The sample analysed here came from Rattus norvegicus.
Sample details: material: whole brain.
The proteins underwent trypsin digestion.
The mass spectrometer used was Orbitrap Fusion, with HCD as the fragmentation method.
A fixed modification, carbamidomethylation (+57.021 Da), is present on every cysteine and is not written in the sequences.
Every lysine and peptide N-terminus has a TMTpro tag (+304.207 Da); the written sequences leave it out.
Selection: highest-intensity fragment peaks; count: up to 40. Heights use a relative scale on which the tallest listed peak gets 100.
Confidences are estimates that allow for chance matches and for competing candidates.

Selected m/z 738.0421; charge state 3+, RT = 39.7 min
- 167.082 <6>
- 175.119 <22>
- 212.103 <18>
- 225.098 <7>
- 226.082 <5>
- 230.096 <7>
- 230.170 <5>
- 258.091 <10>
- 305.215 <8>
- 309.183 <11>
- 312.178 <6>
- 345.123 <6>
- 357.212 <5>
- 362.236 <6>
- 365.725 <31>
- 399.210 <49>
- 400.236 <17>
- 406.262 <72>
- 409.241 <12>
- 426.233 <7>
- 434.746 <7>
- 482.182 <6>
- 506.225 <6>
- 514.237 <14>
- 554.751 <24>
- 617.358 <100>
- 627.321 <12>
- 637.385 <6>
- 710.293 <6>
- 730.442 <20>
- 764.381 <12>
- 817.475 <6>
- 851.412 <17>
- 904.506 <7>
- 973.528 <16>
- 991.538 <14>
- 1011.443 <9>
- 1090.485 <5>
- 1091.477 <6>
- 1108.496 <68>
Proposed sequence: TPNLSSSLPCSHLDSHR
Assignment confidence: 99%
Modifications: only the fixed ones
Calculated mass: 2211.1027 Da
Precursor mass error: +0.8 ppm
Matched intensity: 82%
Bonds covered: 15 of 16
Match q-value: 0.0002
Organism: Rattus norvegicus
Measured neutral mass: 2211.104 Da
Order not fixed by the main ion series: P2-N3
Ion assignments: 175.119 (y1), 212.103 (internal PN), 225.098 (internal SH), 230.096 (internal PC-28), 258.091 (internal PC), 305.215 (tag ion), 312.178 (y2), 345.123 (internal PCS), 399.210 (y3), 406.262 (b1), 482.182 (internal PCSH), 506.225 (y8(2+)), 514.237 (y4), 554.751 (y9(2+)), 617.358 (b3), 627.321 (y5), 710.293 (internal PCSHLD), 730.442 (b4), 764.381 (y6), 817.475 (b5), 851.412 (y7), 904.506 (b6), 973.528 (b7-18), 991.538 (b7), 1011.443 (y8), 1090.485 (y9-18), 1091.477 (y9-17), 1108.496 (y9)